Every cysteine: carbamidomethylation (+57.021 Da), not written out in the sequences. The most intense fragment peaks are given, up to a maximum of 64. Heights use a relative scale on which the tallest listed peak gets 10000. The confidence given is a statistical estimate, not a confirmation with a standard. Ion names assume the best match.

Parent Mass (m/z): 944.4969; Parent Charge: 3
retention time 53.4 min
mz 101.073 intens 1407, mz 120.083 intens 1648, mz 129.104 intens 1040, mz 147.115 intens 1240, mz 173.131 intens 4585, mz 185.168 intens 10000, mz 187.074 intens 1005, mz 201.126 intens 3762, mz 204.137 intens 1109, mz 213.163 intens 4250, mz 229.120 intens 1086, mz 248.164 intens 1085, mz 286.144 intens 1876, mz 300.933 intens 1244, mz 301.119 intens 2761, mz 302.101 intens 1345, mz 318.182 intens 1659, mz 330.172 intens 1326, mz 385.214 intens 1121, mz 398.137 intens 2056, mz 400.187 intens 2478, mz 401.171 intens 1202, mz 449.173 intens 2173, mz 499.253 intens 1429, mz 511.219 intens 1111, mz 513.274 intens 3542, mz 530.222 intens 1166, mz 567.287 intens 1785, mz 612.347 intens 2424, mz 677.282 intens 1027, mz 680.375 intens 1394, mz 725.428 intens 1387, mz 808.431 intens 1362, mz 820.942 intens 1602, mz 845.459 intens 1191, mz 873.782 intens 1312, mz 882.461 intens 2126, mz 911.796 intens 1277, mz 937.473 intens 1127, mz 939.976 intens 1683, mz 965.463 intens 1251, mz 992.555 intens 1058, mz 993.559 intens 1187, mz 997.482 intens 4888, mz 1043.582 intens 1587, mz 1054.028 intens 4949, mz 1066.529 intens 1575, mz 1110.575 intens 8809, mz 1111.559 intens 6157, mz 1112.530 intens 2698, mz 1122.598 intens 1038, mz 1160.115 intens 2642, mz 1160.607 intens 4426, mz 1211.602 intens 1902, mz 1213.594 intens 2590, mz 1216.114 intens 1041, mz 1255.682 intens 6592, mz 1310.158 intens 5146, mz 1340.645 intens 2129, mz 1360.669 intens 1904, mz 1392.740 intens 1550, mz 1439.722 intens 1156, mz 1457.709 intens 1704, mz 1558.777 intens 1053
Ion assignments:
m/z 845.459: y8
m/z 1255.682: y12
m/z 1392.740: y13 +H
m/z 882.461: y16++ +YAH
m/z 939.976: y17++ +D
m/z 997.482: y18++ +D
m/z 1054.028: y19++ +I
m/z 1110.575: y20++ +L
m/z 1160.115: y21++ +V
m/z 1310.158: y24++ +GDQ
m/z 873.782: y24+++
m/z 213.163: b2 +VI
m/z 385.214: b4 +GD
m/z 513.274: b5 +Q
m/z 612.347: b6 +V
m/z 725.428: b7 +L
m/z 1439.722: b13
m/z 937.473: b17++
m/z 1558.777: b14-H2O
m/z 185.168: a2
m/z 201.126: internal ID-CO
m/z 229.120: internal ID
m/z 286.144: internal IGD
m/z 400.187: internal GDQV
m/z 101.073: Imm-Q
Leading candidate: VIGDQVLIDDYAHHPAEIEATINAAR
Estimated confidence: good
Alternative assignments: nothing close
Modifications: none; Chemical formula: C124H195N35O41; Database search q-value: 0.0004; Protein: UDP-N-acetylmuramate--L-alanine ligase (murC, A0A1D2KZZ0); Location: 303-328; Taxon: Brochothrix thermosphacta; Neutral mass: 2830.469 Da
Further peaks fit a co-eluting peptide: EGNDLFFEM(ox)TDSGVIAK, charge 2, m/z 944.95; its peaks: y1 147.115, b2 187.074, b3 301.119, y10 1066.529, y11 1213.594, y12 1360.669

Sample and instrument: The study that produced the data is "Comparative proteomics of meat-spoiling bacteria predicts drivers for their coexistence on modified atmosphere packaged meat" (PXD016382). Sample conditions: material: bacterial cells; medium: meat simulation medium; time: exponential growth phase. Digest: trypsin. Fragmentation was carried out by HCD, with Q Exactive HF-X as the instrument.